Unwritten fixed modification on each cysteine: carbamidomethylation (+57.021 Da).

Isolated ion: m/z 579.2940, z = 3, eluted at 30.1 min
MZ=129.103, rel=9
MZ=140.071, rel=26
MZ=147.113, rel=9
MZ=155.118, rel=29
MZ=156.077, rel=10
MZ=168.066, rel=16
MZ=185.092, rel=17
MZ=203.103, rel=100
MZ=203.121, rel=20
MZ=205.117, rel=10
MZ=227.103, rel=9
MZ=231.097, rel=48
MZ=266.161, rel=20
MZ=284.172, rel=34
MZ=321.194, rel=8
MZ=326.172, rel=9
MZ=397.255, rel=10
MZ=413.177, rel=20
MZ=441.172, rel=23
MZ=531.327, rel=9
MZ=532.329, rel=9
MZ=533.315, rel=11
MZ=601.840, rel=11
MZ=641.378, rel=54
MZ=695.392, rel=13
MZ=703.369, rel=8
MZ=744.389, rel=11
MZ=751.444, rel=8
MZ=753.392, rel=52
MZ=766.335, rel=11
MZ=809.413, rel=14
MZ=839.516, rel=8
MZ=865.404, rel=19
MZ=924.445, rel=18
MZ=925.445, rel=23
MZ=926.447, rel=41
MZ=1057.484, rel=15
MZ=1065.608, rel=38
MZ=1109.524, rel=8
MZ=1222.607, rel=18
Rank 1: TETSDHPEVVPFLHK (confident, 99%)
Calculated monoisotopic mass: 1734.8577 Da
Matched intensity: 56%
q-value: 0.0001
Measured neutral mass: 1734.860 Da
Explained peaks: a2 (203.103) | y5 (641.378) | y13²⁺ (753.392) | b2 (231.097) | y9 (1065.608) | y2 (284.172) | internal-TSDH (441.172) | y2-H2O (266.161) | y10²⁺ (601.840) | y13-H2O²⁺ (744.389) | y9²⁺ (533.315) | y3 (397.255) | y1 (147.113) | internal-PE (227.103) | y1-H2O (129.103) | internal-PEV (326.172) | y7 (839.516) | y5²⁺ (321.194)

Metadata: The sample was prepared from Mus musculus. Recorded for this sample: strain: B16F10; material: cells; genotype: stable expression of TurboID-MFN2; extract: streptavidin pull-down of biotinylated proteins. Proteolysis was carried out with trypsin. Spectra were recorded on Q Exactive using HCD fragmentation.